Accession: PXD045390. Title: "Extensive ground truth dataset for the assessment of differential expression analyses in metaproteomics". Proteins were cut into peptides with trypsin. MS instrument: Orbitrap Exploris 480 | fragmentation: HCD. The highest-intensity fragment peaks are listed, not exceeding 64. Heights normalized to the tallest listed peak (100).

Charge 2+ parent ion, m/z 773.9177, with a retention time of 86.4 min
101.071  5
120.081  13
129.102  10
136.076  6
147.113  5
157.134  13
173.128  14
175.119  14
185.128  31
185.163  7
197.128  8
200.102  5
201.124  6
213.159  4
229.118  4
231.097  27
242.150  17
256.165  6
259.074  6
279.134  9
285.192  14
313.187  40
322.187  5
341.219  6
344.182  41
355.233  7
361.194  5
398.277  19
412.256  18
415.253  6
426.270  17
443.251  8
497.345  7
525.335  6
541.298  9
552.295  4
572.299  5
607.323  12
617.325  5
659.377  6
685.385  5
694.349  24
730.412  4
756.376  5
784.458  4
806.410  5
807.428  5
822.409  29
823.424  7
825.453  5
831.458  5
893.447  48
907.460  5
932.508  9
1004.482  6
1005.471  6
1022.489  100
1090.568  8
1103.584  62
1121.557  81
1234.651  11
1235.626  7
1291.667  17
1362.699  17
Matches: {"IAAGLVEAQSGEVFR": "99%"}
Mods: none; Chemical formula: C68H111N19O22; Theoretical neutral mass: 1545.8151 Da; Mass error: +3.7 ppm; Matched intensity: 64%; Bond coverage: 11 of 14; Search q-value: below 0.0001; Residues the ladder does not order: I1-A2, G11-V13
Annotated peaks:
| m/z | ion |
|---|---|
| 101.07 | imm Q |
| 120.08 | imm F |
| 157.13 | a2 |
| 175.12 | y1 |
| 185.13 | b2 |
| 185.16 | int LV-CO |
| 200.10 | int AQ |
| 201.12 | int VE-CO |
| 213.16 | int LV |
| 229.12 | int VE |
| 242.15 | int AGL |
| 256.17 | b3 |
| 285.19 | a4 |
| 313.19 | b4 |
| 322.19 | y2 |
| 341.22 | int AGLV |
| 398.28 | a5 |
| 426.27 | b5 |
| 497.35 | a6 |
| 525.34 | b6 |
| 607.32 | y5 |
| 694.35 | y6 |
| 822.41 | y7 |
| 893.45 | y8 |
| 1004.48 | y9-H2O |
| 1005.47 | y9-NH3 |
| 1022.49 | y9 |
| 1121.56 | y10 |
| 1234.65 | y11 |
| 1291.67 | y12 |
| 1362.70 | y13 |